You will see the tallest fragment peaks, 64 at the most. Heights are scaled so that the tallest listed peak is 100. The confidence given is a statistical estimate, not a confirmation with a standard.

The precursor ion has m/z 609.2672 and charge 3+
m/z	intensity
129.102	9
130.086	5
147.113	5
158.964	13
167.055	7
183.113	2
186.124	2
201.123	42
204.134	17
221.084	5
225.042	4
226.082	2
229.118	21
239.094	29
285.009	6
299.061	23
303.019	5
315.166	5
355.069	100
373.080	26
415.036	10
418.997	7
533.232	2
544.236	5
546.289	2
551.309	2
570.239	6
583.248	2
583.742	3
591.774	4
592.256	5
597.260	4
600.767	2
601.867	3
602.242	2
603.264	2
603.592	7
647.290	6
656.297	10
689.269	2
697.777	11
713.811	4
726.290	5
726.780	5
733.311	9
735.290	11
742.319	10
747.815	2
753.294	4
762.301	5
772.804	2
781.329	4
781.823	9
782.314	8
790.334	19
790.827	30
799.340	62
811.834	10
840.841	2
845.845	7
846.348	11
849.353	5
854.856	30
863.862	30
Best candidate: VENGDENKQVENVEGK plus a calcium ion in place of two protons (+37.947 Da), site not determined
Probability correct: 0.90
Explained peaks:
799.340	y14²⁺
201.123	a2
863.862	y15²⁺
790.827	y14-NH3²⁺
854.856	y15-H2O²⁺
229.118	b2
790.334	y14-H2O²⁺
204.134	y2
697.777	b12²⁺
742.319	y13²⁺
811.834	b14²⁺
656.297	y11²⁺
129.102	y1-H2O
733.311	y13-H2O²⁺
603.592	p-NH3³⁺
647.290	y11-H2O²⁺
147.113	y1
315.166	a3
130.086	y1-NH3
713.811	y12²⁺
591.774	y10²⁺
689.269	b12-NH3²⁺
546.289	y5
533.232	y14³⁺
603.264	p-H2O³⁺
186.124	y2-H2O

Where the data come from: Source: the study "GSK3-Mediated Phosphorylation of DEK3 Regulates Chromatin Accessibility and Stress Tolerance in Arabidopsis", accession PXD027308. The origin of the sample is Arabidopsis thaliana. Experimental condition: material: seedling nuclei; time: 10 days old; treatment: GFP immunoprecipitation; extract: anti-GFP pull-down of cross-linked nuclear extract. For digestion, trypsin was used. Spectra were acquired by HCD fragmentation; the instrument was Q Exactive.